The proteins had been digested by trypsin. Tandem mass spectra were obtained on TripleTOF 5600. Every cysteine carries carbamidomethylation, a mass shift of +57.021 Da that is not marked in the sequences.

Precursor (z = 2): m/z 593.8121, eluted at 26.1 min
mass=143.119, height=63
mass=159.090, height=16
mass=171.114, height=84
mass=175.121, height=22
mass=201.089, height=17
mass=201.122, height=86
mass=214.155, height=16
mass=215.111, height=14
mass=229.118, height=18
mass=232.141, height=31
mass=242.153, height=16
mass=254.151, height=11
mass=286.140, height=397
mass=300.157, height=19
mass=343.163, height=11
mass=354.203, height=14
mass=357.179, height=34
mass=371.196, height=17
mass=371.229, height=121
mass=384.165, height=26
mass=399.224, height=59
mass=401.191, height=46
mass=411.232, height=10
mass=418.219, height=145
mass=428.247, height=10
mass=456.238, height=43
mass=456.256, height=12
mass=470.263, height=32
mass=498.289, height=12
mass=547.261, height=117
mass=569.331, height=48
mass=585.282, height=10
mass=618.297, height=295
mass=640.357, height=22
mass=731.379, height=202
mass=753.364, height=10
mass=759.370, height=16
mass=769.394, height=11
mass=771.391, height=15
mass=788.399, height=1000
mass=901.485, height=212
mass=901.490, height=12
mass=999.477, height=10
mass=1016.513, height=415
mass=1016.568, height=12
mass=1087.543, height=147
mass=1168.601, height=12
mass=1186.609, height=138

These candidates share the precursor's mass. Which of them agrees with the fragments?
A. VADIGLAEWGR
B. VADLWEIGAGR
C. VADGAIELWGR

Best fit: A
Matched fragment ions of the b and y series: 17 for A, 9 for B and 10 for C.

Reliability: high
Matched peaks: 788.399 = y7; 1016.513 = y9; 286.140 = b3; 618.297 = y5; 731.379 = y6; 1087.543 = y10; 418.219 = y3; 371.229 = a4; 547.261 = y4; 201.122 = internal-DI-CO; 171.114 = b2; 143.119 = a2; 399.224 = b4; 569.331 = b6; 401.191 = y3-NH3; 456.238 = b5; 357.179 = internal-ADIG; 232.141 = y2; 640.357 = b7; 175.121 = y1; 300.157 = internal-ADI; 229.118 = internal-DI; 159.090 = imm(W); 771.391 = y7-NH3; 215.111 = y2-NH3; 901.490 = y8; 769.394 = b8; 428.247 = a5; 999.477 = y9-NH3